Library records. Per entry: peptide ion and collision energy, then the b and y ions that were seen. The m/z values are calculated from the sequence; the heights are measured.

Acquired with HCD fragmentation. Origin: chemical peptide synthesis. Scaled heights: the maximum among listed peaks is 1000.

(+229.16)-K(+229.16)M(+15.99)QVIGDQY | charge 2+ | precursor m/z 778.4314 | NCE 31
m/z: 182.081; Int: 30 = y1 / m/z: 310.140; Int: 76 = y2 / m/z: 481.299; Int: 394 = b4++ / m/z: 537.841; Int: 348 = b5++ / m/z: 566.352; Int: 76 = b6++ / m/z: 587.428; Int: 151 = b1 / m/z: 595.272; Int: 61 = y5 / m/z: 623.865; Int: 1000 = b7++ / m/z: 687.894; Int: 303 = b8++ / m/z: 734.464; Int: 15 = b2 /
m/z: 862.522; Int: 61 = b3 / m/z: 961.591; Int: 91 = b4 / m/z: 1074.675; Int: 45 = b5 / m/z: 1131.696; Int: 15 = b6 / m/z: 1246.723; Int: 45 = b7

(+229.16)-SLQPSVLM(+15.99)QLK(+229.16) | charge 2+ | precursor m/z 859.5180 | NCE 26
m/z: 317.202; Int: 130 = b1 / m/z: 376.276; Int: 230 = y1 / m/z: 430.286; Int: 260 = b2 / m/z: 489.360; Int: 80 = y2 / m/z: 558.345; Int: 1000 = b3 / m/z: 580.849; Int: 90 = y8++ / m/z: 617.418; Int: 70 = y3 / m/z: 644.878; Int: 20 = y9++ / m/z: 655.398; Int: 30 = b4 / m/z: 701.420; Int: 10 = y10++ /
m/z: 742.430; Int: 40 = b5 / m/z: 764.454; Int: 90 = y4 / m/z: 841.498; Int: 150 = b6 / m/z: 877.538; Int: 100 = y5 / m/z: 954.582; Int: 100 = b7 / m/z: 976.606; Int: 20 = y6 / m/z: 1063.638; Int: 30 = y7 / m/z: 1101.618; Int: 30 = b8 / m/z: 1160.691; Int: 570 = y8 / m/z: 1229.676; Int: 40 = b9 /
m/z: 1288.750; Int: 90 = y9 / m/z: 1342.760; Int: 80 = b10 / m/z: 1401.834; Int: 50 = y10

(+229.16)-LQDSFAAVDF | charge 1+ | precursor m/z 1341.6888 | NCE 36
m/z: 281.113; Int: 30 = y2 / m/z: 343.254; Int: 520 = b1 / m/z: 471.313; Int: 330 = b2 / m/z: 586.340; Int: 1000 = b3 / m/z: 673.372; Int: 590 = b4 / m/z: 820.440; Int: 540 = b5 / m/z: 891.477; Int: 640 = b6 / m/z: 962.514; Int: 320 = b7 / m/z: 1061.583; Int: 70 = b8 / m/z: 1176.610; Int: 50 = b9

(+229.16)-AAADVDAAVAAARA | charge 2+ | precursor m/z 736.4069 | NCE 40
m/z: 246.156; Int: 110 = y2 / m/z: 301.207; Int: 710 = b1 / m/z: 317.193; Int: 110 = y3 / m/z: 372.244; Int: 470 = b2 / m/z: 388.230; Int: 110 = y4 / m/z: 443.282; Int: 200 = b3 / m/z: 459.267; Int: 90 = y5 / m/z: 558.308; Int: 810 = b4 / m/z: 629.373; Int: 370 = y7 / m/z: 657.377; Int: 150 = b5 /
m/z: 691.883; Int: 60 = b13++ / m/z: 700.410; Int: 1000 = y8 / m/z: 772.404; Int: 680 = b6 / m/z: 815.437; Int: 120 = y9 / m/z: 843.441; Int: 380 = b7 / m/z: 914.505; Int: 800 = y10 / m/z: 1013.547; Int: 90 = b9 / m/z: 1029.532; Int: 130 = y11 / m/z: 1084.584; Int: 40 = b10 / m/z: 1100.569; Int: 130 = y12 /
m/z: 1155.621; Int: 20 = b11 / m/z: 1171.607; Int: 140 = y13